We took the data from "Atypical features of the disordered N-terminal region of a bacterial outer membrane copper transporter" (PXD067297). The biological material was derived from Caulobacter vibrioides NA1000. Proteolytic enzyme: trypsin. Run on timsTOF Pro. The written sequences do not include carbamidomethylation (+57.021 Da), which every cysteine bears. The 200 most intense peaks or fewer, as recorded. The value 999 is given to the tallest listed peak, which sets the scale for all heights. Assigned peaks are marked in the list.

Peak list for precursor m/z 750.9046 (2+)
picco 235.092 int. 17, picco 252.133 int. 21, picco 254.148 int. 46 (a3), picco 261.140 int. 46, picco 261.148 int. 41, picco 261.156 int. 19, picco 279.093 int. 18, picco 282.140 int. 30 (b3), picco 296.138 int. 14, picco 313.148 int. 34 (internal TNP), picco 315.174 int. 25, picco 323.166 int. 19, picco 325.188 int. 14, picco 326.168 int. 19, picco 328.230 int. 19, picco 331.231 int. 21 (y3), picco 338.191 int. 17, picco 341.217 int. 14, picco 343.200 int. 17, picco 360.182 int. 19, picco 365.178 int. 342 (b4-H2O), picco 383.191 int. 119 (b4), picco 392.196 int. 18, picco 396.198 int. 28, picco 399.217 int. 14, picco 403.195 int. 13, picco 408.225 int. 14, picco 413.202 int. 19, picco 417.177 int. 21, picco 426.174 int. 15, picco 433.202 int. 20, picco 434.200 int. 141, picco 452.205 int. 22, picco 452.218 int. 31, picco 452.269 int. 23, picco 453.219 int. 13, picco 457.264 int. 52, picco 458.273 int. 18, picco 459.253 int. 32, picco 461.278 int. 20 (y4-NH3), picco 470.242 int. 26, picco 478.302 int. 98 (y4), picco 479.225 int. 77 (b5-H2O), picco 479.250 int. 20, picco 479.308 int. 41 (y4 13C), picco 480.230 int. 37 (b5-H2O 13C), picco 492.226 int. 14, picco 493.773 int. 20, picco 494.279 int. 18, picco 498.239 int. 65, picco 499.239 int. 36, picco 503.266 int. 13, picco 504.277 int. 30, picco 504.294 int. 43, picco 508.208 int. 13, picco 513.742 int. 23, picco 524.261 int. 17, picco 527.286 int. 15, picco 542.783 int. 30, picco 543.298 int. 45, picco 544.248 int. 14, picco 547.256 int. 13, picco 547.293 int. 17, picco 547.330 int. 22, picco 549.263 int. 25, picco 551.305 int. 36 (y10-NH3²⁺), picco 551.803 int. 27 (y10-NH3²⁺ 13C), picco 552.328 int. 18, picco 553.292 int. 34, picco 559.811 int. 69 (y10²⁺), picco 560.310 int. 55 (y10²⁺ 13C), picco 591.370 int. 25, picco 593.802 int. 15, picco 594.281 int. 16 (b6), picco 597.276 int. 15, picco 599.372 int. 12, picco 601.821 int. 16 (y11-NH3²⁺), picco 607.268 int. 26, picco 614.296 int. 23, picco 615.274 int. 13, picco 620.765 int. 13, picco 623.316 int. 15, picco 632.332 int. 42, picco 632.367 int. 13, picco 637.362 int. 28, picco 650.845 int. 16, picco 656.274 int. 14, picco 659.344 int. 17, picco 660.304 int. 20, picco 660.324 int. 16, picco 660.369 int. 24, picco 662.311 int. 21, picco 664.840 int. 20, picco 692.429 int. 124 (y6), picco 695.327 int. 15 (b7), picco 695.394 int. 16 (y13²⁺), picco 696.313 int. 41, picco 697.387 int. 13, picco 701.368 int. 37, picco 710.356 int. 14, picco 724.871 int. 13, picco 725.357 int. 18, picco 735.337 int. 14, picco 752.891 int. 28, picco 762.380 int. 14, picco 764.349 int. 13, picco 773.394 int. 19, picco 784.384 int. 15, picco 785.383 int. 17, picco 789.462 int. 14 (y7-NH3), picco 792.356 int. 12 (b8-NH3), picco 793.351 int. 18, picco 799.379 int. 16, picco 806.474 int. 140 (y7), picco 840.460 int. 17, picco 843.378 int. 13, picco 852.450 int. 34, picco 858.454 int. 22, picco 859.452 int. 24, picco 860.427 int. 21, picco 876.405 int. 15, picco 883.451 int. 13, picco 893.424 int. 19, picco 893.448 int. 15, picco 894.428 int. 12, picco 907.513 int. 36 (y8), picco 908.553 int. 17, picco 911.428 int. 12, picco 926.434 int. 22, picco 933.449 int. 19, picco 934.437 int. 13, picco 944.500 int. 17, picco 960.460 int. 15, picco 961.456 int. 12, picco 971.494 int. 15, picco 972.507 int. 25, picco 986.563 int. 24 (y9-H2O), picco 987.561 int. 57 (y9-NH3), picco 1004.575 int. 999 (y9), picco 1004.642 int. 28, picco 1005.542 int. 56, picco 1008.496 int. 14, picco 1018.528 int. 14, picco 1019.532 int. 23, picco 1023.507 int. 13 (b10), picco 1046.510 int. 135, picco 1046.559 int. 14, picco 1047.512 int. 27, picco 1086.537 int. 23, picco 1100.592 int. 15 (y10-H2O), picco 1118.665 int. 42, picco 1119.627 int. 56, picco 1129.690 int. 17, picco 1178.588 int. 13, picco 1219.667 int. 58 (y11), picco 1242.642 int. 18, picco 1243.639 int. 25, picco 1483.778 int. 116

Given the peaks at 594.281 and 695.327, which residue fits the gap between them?
The gap amounts to 101.046; the matching residue is threonine (T) at residue mass 101.048.

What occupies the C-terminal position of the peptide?
That is lysine (K).

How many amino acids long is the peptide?
The peptide is 14 residues long.

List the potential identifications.
(pyro)-QAVTNPTNTLFAIK
ID confidence: firm, 99%

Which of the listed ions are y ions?
y3, y4, y6, y7, y8, y9, y10, y11 and y13.